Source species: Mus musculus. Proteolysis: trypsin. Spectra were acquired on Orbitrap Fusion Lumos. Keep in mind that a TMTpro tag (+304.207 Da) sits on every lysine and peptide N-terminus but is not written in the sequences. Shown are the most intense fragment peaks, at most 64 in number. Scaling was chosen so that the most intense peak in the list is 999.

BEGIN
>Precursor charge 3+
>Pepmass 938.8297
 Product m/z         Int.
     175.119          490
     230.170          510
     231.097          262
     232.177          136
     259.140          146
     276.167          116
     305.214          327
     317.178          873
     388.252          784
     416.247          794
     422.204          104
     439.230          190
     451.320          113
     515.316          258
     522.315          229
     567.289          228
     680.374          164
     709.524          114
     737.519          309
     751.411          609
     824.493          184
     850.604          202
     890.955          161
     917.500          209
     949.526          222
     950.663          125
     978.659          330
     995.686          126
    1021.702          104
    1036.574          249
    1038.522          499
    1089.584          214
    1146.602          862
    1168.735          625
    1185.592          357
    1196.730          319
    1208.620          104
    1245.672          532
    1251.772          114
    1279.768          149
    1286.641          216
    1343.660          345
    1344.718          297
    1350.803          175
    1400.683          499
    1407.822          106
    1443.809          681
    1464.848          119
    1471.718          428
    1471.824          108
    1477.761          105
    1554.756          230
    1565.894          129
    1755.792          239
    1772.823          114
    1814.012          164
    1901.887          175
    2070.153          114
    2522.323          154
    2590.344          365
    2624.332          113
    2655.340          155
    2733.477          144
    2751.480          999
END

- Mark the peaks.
  * 175.119 = y1 +R
* 276.167 = y2 +T
* 439.230 = y3 +Y
* 567.289 = y4 +Q
* 680.374 = y5 +L
* 751.411 = y6 +A
* 1038.522 = y9 +TGE
* 1185.592 = y10 +F
* 1286.641 = y11 +T
* 1343.660 = y12 +G
* 1400.683 = y13 +G
* 1471.718 = y14 +A
* 737.519 = b1 +K
* 850.604 = b2 +L
* 978.659 = b3 +Q
* 1196.730 = b4 +W[Dioxidation]
* 1471.824 = b7 +M[Oxidation]AG
* 259.140 = y2-NH3
* 422.204 = y3-NH3
* 1554.756 = y15-CH4SO
* 1772.823 = y16-CH4SO
* 1279.768 = b5-CH4SO
* 1350.803 = b6-CH4SO
* 1407.822 = b7-CH4SO
* 1464.848 = b8-CH4SO
* 1565.894 = b9-CH4SO
* 1814.012 = b11-CH4SO
* 709.524 = a1
* 950.663 = a3
* 1168.735 = a4
* 917.500 = p-CH4SO+++
* 305.214 = whole tag

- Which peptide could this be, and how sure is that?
  KLQW[Dioxidation]M[Oxidation]AGGTFTGEALQYTR, 90%

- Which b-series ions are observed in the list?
  b1, b2, b3, b4 and b7.

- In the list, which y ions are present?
  y1, y2, y3, y4, y5, y6, y9, y10, y11, y12, y13 and y14.

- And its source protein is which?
  Collagen alpha-1(VI) chain (Col6a1, Q04857), residues 692 to 710.

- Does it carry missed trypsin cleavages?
  It contains 1, located after K1.